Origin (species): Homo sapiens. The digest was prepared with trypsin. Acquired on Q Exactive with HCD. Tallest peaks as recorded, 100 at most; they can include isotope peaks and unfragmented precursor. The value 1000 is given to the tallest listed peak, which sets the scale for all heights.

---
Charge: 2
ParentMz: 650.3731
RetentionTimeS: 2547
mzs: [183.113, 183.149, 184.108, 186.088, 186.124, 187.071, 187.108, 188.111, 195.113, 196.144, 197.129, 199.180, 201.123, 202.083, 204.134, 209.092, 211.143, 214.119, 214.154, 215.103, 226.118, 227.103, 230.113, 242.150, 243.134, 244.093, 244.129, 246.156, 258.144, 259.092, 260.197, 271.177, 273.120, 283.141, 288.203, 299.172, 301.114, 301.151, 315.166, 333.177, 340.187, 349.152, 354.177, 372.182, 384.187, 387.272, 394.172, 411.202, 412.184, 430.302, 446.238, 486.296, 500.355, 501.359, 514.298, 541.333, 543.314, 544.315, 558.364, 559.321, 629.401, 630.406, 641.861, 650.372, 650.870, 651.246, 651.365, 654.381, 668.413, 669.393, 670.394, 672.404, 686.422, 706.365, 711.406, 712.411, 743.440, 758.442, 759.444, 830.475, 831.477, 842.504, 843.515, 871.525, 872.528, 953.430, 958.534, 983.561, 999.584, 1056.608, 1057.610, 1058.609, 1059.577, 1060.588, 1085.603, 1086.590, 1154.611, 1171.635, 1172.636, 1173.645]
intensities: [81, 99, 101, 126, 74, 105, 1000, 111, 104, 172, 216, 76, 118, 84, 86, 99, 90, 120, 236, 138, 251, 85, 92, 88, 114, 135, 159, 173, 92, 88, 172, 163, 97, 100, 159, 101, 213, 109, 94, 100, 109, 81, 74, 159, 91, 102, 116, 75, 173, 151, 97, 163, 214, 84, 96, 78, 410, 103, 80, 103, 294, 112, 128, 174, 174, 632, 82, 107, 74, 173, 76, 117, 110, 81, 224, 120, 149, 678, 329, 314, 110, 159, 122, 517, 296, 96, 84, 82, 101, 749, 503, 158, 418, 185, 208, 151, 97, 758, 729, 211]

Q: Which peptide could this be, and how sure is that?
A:
1. KDGQIEQ[+0.9840]LVLR, 99%

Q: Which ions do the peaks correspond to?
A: 1171.635 y10, 1056.608 y9, 1172.636 y10 iso1, 758.442 y6, 871.525 y7, 1057.610 y9 iso1, 759.444 y6 iso1, 872.528 y7 iso1, 629.401 y5, 226.118 b2-H2O, 500.355 y4, 301.114 internal DGQ, 1173.645 y10 iso2, 650.372 p++, 650.870 p++ iso1, 412.184 b4-NH3, 271.177 y2-NH3, 244.129 b2, 288.203 y2, 1058.609 y9 iso2, 641.861 p-NH3++, 630.406 y5 iso1, 301.151 b3, 387.272 y3, 999.584 y8, 299.172 internal GQI, 283.141 b3-H2O, 1154.611 y10-NH3, 227.103 b2-NH3, 501.359 y4 iso1, 411.202 b4-H2O

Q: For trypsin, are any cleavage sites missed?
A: 1 in total, after K1.

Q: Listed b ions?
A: b2 and b3.

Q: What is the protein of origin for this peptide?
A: Inactive rhomboid protein 2 (RHBDF2, Q6PJF5), residues 479 to 489.